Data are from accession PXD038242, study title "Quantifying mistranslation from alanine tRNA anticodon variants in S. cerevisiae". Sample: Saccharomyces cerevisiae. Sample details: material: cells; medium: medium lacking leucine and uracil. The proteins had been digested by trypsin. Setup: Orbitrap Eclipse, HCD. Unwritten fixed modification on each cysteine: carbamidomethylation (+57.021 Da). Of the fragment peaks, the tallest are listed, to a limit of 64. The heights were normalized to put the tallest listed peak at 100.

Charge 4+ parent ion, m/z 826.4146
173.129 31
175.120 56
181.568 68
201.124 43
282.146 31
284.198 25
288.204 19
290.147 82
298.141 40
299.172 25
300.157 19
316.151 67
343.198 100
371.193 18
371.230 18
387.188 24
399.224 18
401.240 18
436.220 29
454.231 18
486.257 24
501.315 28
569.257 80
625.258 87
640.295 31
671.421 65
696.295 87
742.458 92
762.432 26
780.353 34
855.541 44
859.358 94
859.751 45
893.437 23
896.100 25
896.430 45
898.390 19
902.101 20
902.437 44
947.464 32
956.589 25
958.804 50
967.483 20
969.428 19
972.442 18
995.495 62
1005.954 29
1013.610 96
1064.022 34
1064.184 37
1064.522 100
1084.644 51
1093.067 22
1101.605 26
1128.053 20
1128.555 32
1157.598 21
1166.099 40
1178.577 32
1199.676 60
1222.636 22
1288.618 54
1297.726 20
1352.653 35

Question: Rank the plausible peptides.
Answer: LSDIK[+42.0106]QGYTQHGGLRPFGVSFIYAGYDDR
Match confidence: 99%

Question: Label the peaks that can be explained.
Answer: y7 = 859.358; y6 = 696.295; y5 = 625.258; y2 = 290.147; b3 = 316.151; y18 2+ = 995.495; y1 = 175.120; y23 2+ = 1288.618; y25 3+ = 958.804; y24 3+ isotope = 902.437; b2 = 201.124; b3-H2O = 298.141; b21 2+ = 1166.099; y24 2+ = 1352.653; y19 2+ = 1064.022; y21 2+ = 1178.577; y20 2+ isotope = 1128.555; a2 = 173.129; int SDIK[+42.0106] = 486.257; b22 2+ = 1222.636; y20 2+ = 1128.053; y24 3+ = 902.101; y8 = 972.442; int DIK[+42.0106] = 399.224

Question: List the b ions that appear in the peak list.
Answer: b2, b3, b21 and b22.

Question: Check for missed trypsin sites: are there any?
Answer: None present.

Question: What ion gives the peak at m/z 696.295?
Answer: mz=696.295; ion=y6; description=the last 6 residues (AGYDDR), charge 1+

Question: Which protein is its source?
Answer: Proteasome subunit alpha type-3 (PRE9, P23638), residues 115 to 143.